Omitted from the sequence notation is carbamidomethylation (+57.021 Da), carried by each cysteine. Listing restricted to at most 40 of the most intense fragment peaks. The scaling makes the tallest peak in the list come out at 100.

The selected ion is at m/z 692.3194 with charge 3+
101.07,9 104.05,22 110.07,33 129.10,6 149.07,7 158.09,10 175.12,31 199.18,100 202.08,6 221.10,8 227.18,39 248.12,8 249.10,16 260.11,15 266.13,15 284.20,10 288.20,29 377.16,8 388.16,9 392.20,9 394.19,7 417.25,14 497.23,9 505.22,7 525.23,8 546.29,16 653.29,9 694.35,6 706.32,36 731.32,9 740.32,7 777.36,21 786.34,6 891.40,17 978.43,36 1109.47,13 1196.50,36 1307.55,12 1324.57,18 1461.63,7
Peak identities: {"175.12": "y1 +R", "288.20": "y2 +L", "417.25": "y3 +E", "546.29": "y4 +E", "706.32": "y5 +C", "777.36": "y6 +A", "891.40": "y7 +N", "978.43": "y8 +S", "1109.47": "y9 +M", "1196.50": "y10 +S", "1324.57": "y11 +Q", "1461.63": "y12 +H", "731.32": "y12++", "227.18": "b2 +IL", "158.09": "y1-NH3", "1307.55": "y11-NH3", "786.34": "y13-H2O++", "199.18": "a2", "202.08": "int SN", "260.11": "int MQ", "266.13": "int QH", "388.16": "int MQQ", "394.19": "int QQH", "525.23": "int MQQH", "101.07": "Imm-Q", "104.05": "Imm-M", "110.07": "Imm-H"}
Leading candidate: ILMQQHQSMSNACEELR 99%
Mods: only the fixed ones | Mass error: -1.5 ppm | Protein: Large ribosomal subunit protein mL40 (mrpl28, V5IQE0) | Location: 133-149 | Protein's organism: Neurospora crassa

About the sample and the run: Source organism: Neurospora crassa. Sample conditions: strain: FGSC 2489; genotype: wild type; medium: Vogel's salts, pre-grown on 2% sucrose; treatment: cellobiose; dose: 0.5%; time: 2 minute. The proteins had been digested by trypsin. The mass spectrometer used for acquisition was Q Exactive.